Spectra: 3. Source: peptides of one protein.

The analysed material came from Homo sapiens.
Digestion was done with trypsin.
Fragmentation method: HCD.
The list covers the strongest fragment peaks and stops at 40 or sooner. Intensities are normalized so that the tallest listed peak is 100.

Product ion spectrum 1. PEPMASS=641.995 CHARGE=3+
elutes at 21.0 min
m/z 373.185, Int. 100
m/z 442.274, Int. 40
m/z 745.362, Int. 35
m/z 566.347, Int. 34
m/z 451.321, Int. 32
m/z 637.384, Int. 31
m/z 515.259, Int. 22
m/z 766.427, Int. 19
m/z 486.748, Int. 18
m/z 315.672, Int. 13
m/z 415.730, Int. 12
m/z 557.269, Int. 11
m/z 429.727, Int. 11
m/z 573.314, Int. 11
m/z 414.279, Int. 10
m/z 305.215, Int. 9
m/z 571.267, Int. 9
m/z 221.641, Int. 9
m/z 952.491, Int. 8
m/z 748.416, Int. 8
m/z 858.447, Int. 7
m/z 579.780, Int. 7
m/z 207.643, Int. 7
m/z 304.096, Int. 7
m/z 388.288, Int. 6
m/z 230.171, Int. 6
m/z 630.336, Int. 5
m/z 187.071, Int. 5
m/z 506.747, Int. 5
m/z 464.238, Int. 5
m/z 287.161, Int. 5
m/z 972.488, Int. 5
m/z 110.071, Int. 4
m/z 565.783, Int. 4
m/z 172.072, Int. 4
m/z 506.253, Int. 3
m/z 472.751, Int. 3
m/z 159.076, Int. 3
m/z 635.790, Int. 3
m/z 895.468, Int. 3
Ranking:
1) [+304.2071]-HMGDLNGEEADK[+304.2071]: very strong
What each peak is: 110.071 is immonium H; 159.076 is internal GE-CO; 172.072 is internal NG; 187.071 is internal GE; 221.641 is b1^2; 287.161 is b2^2; 304.096 is internal MGD; 305.215 is whole tag; 315.672 is b3^2; 373.185 is b4^2; 414.279 is a1; 429.727 is b5^2; 442.274 is b1; 451.321 is y1; 486.748 is b6^2; 506.253 is b7-H2O^2; 506.747 is b7-NH3^2; 515.259 is b7^2; 566.347 is y2; 571.267 is b8-NH3^2; 573.314 is b2; 579.780 is b8^2; 630.336 is b3; 635.790 is b9-NH3^2; 637.384 is y3; 745.362 is b4; 748.416 is y4-H2O; 766.427 is y4; 858.447 is b5; 895.468 is y5; 952.491 is y6; 972.488 is b6

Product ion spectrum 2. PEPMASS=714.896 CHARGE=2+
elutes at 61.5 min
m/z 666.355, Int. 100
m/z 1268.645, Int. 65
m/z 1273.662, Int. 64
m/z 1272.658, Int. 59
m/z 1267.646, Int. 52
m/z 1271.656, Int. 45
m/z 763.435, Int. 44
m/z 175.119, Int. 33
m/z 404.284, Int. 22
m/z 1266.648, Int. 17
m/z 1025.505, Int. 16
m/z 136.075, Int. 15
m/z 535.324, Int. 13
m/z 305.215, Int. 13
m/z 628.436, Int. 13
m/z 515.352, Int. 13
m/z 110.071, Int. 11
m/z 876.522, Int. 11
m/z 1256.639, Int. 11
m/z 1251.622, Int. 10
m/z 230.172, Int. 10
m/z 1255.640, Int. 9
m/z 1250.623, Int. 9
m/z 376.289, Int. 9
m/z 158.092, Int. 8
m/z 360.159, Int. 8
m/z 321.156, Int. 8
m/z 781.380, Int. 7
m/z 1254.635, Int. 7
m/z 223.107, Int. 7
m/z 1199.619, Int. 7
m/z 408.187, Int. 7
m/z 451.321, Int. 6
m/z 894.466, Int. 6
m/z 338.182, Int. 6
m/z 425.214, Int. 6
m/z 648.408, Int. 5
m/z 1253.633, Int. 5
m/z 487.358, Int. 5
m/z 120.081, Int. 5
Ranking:
1) [+304.2071]-VMLDLQSYR: very strong
What each peak is: 136.075 is immonium Y; 158.092 is y1-NH3; 175.119 is y1; 305.215 is whole tag; 321.156 is y2-NH3; 338.182 is y2; 360.159 is internal MLD; 376.289 is a1; 404.284 is b1; 408.187 is y3-NH3; 425.214 is y3; 535.324 is b2; 648.408 is b3; 666.355 is y5; 763.435 is b4; 781.380 is y6; 876.522 is b5; 894.466 is y7; 1025.505 is y8

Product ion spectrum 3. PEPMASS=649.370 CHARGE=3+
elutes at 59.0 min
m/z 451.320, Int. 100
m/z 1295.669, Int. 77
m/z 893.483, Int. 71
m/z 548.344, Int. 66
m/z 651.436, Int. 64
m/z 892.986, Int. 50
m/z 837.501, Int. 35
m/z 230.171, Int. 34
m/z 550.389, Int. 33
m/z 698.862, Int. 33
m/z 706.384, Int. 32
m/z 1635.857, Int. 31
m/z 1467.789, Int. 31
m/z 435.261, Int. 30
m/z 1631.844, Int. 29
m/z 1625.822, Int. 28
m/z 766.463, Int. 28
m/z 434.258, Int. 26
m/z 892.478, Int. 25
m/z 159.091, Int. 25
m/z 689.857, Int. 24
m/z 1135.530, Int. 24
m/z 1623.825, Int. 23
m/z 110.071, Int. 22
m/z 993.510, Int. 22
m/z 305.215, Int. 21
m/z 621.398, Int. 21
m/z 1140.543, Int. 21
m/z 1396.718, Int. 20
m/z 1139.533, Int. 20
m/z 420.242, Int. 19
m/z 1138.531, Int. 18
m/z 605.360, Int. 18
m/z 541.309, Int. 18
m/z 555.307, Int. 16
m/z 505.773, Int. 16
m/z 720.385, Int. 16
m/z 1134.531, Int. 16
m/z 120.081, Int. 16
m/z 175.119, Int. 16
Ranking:
1) [+304.2071]-DRFWTVADTVK[+304.2071]: very strong
What each peak is: 120.081 is immonium F; 159.091 is immonium W; 305.215 is whole tag; 420.242 is b1; 451.320 is y1; 505.773 is b5^2; 548.344 is a2; 550.389 is y2; 555.307 is b6^2; 651.436 is y3; 689.857 is b9-H2O^2; 698.862 is b9^2; 706.384 is b3-NH3; 766.463 is y4; 837.501 is y5; 993.510 is b5-NH3; 1295.669 is b8; 1396.718 is b9

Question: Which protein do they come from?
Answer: Midasin (MDN1, Q9NU22).